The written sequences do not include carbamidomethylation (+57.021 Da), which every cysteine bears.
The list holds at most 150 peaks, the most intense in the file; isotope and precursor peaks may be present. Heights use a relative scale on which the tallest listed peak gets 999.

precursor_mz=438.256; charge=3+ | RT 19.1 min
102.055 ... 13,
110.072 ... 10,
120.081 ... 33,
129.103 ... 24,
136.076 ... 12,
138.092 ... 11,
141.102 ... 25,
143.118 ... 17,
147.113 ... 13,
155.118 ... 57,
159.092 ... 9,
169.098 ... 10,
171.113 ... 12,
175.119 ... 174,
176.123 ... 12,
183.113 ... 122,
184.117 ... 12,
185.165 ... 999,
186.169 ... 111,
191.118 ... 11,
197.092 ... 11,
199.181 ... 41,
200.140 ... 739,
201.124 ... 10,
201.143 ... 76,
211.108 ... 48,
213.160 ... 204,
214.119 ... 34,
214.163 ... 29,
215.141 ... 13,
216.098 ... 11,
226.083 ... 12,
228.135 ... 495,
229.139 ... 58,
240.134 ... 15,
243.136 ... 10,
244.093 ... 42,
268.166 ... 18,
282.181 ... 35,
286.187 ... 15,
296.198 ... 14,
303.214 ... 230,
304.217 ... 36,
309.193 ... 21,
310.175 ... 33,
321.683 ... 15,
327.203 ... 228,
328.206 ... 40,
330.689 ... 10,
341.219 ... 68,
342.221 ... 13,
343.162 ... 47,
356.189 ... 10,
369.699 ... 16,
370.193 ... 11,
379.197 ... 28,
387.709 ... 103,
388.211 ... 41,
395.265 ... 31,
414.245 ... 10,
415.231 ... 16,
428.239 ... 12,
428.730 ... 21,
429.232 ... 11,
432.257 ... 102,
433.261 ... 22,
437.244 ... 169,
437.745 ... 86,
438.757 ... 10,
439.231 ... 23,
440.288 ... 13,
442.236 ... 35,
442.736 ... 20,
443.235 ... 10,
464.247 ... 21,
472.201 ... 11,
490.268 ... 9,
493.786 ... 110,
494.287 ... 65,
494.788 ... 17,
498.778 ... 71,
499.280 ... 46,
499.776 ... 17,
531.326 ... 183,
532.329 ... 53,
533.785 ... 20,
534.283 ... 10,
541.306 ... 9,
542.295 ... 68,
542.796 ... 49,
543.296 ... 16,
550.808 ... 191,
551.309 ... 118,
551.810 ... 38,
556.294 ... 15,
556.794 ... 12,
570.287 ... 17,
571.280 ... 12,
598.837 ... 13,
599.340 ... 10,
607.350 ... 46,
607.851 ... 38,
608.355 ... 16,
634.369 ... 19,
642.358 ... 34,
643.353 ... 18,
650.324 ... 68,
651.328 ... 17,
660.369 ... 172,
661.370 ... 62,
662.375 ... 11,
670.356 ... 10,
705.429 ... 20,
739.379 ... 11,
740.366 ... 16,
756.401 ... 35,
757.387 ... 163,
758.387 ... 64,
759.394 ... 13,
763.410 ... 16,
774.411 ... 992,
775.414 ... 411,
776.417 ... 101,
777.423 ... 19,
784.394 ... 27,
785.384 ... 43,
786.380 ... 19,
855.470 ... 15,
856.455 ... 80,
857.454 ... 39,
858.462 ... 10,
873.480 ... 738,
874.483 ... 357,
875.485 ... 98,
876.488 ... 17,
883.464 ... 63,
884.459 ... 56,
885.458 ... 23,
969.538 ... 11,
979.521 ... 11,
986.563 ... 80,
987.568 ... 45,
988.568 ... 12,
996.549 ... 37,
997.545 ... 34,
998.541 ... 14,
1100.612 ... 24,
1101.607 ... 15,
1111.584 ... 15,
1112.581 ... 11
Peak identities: 175.119: y1 +R, 303.214: y2 +K, 432.257: y3 +E, 531.326: y4 +V, 660.369: y5 +E, 330.689: y5^2, 774.411: y6 +N, 387.709: y6^2, 873.480: y7 +V, 986.563: y8 +L, 493.786: y8^2, 1100.612: y9 +N, 550.808: y9^2, 607.350: y10^2 +I, 213.160: b2 +VI, 327.203: b3 +N, 440.288: b4 +L, 286.187: y2-17, 414.245: y3-18, 415.231: y3-17, 642.358: y5-18, 321.683: y5-18^2, 756.401: y6-18, 757.387: y6-17, 379.197: y6-17^2, 855.470: y7-18, 856.455: y7-17, 428.239: y7-18^2, 428.730: y7-17^2, 969.538: y8-17, 542.295: y9-17^2, 598.837: y10-17^2, 309.193: b3-18, 310.175: b3-17, 185.165: a2, 200.140: IN-28 internal, 214.119: VN internal, 216.098: NE-28 internal, 226.083: NE-18 internal, 228.135: IN internal, 244.093: NE internal, 341.219: INL internal, 343.162: VNE internal, 102.055: immonium E, 176.123: y1 13C, 186.169: a2 13C, 201.143: IN-28 internal 13C, 214.163: b2 13C, 229.139: IN internal 13C, 304.217: y2 13C, 328.206: b3 13C, 342.221: INL internal 13C, 388.211: y6^2 13C, 429.232: y7-17^2 13C, 433.261: y3 13C, 494.287: y8^2 13C, 494.788: y8^2 13C2, 532.329: y4 13C, 542.796: y9-17^2 13C, 543.296: y9-17^2 13C2, 551.309: y9^2 13C, 551.810: y9^2 13C2, 599.340: y10-17^2 13C, 607.851: y10^2 13C, 608.355: y10^2 13C2, 661.370: y5 13C, 662.375: y5 13C2, 758.387: y6-17 13C, 759.394: y6-17 13C2, 775.414: y6 13C, 776.417: y6 13C2, 777.423: y6 13C3, 857.454: y7-17 13C, 858.462: y7-17 13C2, 874.483: y7 13C, 875.485: y7 13C2, 876.488: y7 13C3, 987.568: y8 13C, 988.568: y8 13C2, 1101.607: y9 13C
Peptide: VINLVNEVEKR
Estimated probability: 0.99
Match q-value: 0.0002
From protein: Protein phosphatase CheZ (cheZ, A5F6J8)
Residues: 173-183
Species: Vibrio cholerae
Precursor neutral mass: 1311.746 Da
Order taken from the database: none

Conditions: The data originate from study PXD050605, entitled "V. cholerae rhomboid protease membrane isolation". Source species: Vibrio cholerae O1 biovar El Tor str. N16961. Recorded for this sample: strain: N16961; material: membrane fraction; fraction: gel band 10. Enzymatic digestion was performed using trypsin. The spectra were recorded on Orbitrap Fusion Lumos.